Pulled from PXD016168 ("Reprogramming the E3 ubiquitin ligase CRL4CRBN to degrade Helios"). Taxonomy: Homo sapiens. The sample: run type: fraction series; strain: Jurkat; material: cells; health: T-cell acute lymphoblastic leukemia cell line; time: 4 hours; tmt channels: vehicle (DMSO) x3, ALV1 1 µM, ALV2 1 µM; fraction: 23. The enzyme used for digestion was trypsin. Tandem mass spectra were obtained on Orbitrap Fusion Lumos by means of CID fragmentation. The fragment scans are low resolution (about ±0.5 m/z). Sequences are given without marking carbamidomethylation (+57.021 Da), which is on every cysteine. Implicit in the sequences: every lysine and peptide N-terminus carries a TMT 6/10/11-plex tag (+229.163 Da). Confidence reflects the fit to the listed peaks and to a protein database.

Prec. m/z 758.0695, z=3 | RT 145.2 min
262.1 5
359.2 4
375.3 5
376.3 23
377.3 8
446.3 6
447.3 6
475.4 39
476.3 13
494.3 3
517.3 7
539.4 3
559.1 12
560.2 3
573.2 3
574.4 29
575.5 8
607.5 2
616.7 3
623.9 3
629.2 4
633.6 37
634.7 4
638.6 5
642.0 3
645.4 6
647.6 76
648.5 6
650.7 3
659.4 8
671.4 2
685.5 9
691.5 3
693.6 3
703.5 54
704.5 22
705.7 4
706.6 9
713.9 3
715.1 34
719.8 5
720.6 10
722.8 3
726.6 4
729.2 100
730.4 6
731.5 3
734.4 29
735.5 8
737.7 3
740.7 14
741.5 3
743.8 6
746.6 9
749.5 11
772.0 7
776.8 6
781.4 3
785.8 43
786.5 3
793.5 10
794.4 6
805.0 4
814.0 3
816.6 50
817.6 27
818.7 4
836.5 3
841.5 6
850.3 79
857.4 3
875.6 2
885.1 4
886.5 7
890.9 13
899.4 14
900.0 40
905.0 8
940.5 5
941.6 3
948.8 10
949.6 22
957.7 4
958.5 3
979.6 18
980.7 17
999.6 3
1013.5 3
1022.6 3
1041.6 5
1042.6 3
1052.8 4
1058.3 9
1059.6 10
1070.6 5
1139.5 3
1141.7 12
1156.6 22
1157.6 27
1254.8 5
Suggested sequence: EFGTEFTDHYIEVVK
Estimated probability: 0.99
Other candidates: none in contention
Molecular formula: C100[13C]8H160N20[15N]2O31
Theoretical neutral mass: 2271.1829 Da
Share of listed intensity explained: 57%
Cleavages seen: 12 of 14
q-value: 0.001
Protein's organism: Homo sapiens
Observed mass: 2271.187 Da
Identified fragments: 376.3 y1, 377.3 y1 M+1, 475.4 y2, 476.3 y2 M+1, 559.1 y7++, 574.4 y3, 575.5 y3 M+1, 647.6 b9++, 685.5 y4-H2O, 703.5 y4, 704.5 y4 M+1, 729.2 b10++, 740.7 y10++, 785.8 b11++, 793.5 b5, 794.4 b5 M+1, 805.0 y11++, 816.6 y5, 817.6 y5 M+1, 850.3 b12++, 899.4 b13++, 940.5 b6, 941.6 b6 M+1, 948.8 b14++ or y14-H2O++, 957.7 y14++, 979.6 y6, 1041.6 b7, 1042.6 b7 M+1, 1156.6 b8